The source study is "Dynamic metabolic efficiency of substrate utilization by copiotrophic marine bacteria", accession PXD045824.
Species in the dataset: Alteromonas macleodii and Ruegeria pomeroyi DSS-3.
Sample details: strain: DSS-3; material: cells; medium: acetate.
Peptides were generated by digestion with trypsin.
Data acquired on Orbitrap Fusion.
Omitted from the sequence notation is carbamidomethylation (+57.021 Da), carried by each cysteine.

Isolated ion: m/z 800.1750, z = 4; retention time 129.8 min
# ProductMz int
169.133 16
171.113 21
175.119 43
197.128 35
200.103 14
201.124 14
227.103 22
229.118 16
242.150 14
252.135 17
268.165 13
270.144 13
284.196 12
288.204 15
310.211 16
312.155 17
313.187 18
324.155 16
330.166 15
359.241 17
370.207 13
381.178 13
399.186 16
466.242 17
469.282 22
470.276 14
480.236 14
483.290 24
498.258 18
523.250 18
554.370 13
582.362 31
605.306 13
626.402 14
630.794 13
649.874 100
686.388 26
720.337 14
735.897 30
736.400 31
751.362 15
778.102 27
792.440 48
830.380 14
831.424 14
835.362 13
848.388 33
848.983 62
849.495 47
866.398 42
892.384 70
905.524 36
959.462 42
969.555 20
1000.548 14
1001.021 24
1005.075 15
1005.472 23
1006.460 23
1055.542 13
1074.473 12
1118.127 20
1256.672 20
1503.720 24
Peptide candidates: {"AVASHPDSTPPEAQLILGDIRETLPATLER": 0.90}
Calculated monoisotopic mass: 3196.6728 Da
Share of listed intensity explained: 52%
Backbone bonds with an ion: 14 of 29
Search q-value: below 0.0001
Protein: S-adenosyl-L-methionine methyltransferase (SPO0562, Q5LVY3)
Taxon: Ruegeria pomeroyi
Order not shown by the fragments: A1-V2, S4-H5, P6-T9, P11-E12, G18-D19, I20-L24, P25-E29
Peak annotations: 171.113 = b2, 175.119 = y1, 200.103 = internal AQ, 201.124 = internal DI-CO, 227.103 = internal PE, 229.118 = internal DI, 242.150 = b3, 252.135 = internal PAT-H2O, 270.144 = internal PAT, 284.196 = internal ILG, 313.187 = internal AQL, 324.155 = internal PPE, 466.242 = b5, 523.250 = internal PPEAQ, 630.794 = b13(2+), 649.874 = y11(2+), 686.388 = y6, 735.897 = y13(2+), 736.400 = y13(2+) isotope, 751.362 = b15(2+), 778.102 = y21(3+), 792.440 = y14(2+), 848.388 = b9-H2O, 848.983 = y15(2+), 866.398 = b9, 905.524 = y16(2+), 969.555 = y17(2+), 1005.075 = y18(2+), 1118.127 = y20(2+)